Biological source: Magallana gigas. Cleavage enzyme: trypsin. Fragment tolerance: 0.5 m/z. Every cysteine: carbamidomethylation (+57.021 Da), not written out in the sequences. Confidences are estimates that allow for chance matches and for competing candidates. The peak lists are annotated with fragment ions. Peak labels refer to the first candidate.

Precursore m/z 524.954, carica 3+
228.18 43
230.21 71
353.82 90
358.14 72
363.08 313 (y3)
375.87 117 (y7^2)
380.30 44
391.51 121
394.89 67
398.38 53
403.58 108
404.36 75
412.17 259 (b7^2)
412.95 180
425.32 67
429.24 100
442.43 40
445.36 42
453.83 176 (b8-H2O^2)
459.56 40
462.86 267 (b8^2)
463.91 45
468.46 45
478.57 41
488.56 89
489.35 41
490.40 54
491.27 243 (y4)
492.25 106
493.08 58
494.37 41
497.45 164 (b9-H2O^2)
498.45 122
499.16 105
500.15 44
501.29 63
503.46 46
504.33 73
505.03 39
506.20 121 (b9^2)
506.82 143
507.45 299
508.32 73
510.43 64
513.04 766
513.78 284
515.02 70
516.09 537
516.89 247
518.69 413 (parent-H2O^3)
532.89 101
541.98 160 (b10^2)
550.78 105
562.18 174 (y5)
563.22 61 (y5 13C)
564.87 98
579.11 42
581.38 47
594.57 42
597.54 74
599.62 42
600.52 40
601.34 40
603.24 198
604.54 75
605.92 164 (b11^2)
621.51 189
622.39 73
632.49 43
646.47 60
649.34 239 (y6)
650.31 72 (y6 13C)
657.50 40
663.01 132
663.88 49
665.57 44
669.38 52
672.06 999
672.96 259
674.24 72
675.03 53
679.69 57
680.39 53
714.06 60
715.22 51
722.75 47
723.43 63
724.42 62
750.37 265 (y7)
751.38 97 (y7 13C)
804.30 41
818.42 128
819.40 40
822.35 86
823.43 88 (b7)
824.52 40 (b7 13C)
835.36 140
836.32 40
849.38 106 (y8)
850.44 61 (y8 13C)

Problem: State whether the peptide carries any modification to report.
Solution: Modifications to report: none.

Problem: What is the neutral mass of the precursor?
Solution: 1571.840 Da, found by subtracting 1.00728 from the m/z and multiplying the difference by 3.

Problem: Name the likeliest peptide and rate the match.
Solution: KPFHTLVTSAQSTR
Estimated probability: 0.99

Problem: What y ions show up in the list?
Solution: y3, y4, y5, y6, y7 and y8.